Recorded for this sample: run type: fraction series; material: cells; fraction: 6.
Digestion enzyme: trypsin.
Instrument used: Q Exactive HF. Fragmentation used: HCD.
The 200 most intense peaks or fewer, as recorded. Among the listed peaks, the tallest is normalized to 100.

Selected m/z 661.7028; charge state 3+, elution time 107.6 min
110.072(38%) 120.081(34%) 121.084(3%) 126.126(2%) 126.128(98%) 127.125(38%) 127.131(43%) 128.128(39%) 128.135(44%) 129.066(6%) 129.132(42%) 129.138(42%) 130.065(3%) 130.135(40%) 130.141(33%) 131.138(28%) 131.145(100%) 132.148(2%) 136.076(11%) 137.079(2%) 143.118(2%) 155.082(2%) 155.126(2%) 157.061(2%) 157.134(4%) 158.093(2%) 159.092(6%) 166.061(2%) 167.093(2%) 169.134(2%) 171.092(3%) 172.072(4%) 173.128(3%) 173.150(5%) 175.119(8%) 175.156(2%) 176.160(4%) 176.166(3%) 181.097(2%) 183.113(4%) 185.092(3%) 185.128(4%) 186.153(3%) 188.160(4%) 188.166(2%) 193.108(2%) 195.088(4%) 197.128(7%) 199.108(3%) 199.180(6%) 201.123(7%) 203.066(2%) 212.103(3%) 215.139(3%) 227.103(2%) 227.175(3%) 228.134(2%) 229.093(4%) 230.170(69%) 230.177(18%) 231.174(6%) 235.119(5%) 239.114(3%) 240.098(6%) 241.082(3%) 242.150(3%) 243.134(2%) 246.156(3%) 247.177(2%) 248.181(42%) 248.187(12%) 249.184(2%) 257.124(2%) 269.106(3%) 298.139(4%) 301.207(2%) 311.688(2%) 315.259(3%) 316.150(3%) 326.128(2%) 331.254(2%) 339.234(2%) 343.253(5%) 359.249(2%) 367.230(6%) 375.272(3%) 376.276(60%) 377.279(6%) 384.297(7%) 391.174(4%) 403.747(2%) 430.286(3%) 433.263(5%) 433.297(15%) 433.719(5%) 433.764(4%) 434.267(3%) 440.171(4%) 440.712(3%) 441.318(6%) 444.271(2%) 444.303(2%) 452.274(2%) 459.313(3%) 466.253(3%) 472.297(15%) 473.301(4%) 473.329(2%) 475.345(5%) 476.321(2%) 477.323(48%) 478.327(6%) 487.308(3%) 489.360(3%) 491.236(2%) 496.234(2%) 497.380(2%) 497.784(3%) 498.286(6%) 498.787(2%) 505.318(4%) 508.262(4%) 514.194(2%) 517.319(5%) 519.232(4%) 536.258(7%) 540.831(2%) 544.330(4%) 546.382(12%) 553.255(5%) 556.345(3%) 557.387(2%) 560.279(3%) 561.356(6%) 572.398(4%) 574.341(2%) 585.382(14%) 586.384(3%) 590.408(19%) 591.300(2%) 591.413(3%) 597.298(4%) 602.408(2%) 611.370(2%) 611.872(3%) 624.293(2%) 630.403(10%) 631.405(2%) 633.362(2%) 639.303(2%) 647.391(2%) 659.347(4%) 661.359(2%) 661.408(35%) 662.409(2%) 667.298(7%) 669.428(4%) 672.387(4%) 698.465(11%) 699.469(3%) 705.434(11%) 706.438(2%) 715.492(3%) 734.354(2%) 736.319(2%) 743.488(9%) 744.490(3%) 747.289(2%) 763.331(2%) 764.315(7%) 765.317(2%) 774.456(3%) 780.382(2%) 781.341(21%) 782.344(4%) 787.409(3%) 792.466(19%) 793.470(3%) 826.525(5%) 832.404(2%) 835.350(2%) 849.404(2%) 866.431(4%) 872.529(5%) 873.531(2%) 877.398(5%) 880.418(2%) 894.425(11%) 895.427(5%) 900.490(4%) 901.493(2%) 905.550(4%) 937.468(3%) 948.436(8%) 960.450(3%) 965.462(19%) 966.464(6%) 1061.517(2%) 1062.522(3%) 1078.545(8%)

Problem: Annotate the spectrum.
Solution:
y1	376.276
y2	477.323
y3	590.408
y4	705.434
y5	792.466
y6	905.550
b2	172.072
b3	229.093
b6	536.258
b7	667.298
b8	781.341
b8^2	391.174
b9	894.425
b10	965.462
b11	1078.545
y1-17	359.249
y2-18	459.313
y3-18	572.398
y5-18	774.456
y6-18^2	444.271
b6-17	519.232
b8-18	763.331
b8-17	764.315
b9-17	877.398
b10-17	948.436
b11-17	1061.517
a6	508.262
a7	639.303
a9	866.431
a10	937.468
GGL internal	228.134
LSD-18 internal	298.139
LSD internal	316.150
GHM internal	326.128
GHMN internal	440.171
HMNI internal	496.234
Imm-H	110.072
tag ion	230.170
tag reporter	126.126
tag reporter	126.128
tag reporter	127.125
tag reporter	127.131
tag reporter	128.128
tag reporter	128.135
tag reporter	129.132
tag reporter	129.138
tag reporter	130.135
tag reporter	130.141
tag reporter	131.138
tag reporter	131.145
tag reporter+i	132.148
tag ion+i	231.174
y1+i	377.279
y2+i	478.327
y3+i	591.413
y4+i	706.438
b8-17+i	765.317
b8+i	782.344
y5+i	793.470
b9+i	895.427
b10+i	966.464
b11-17+i	1062.522

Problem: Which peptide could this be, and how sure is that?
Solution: NGGLGHMNIALLSDLTK(tmt) [0.99]

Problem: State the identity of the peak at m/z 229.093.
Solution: You are looking at b3 at m/z 229.093, which corresponds to the first 3 residues (NGG), charge 1+.

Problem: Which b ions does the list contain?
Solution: b2, b3, b6, b7, b8, b9, b10 and b11.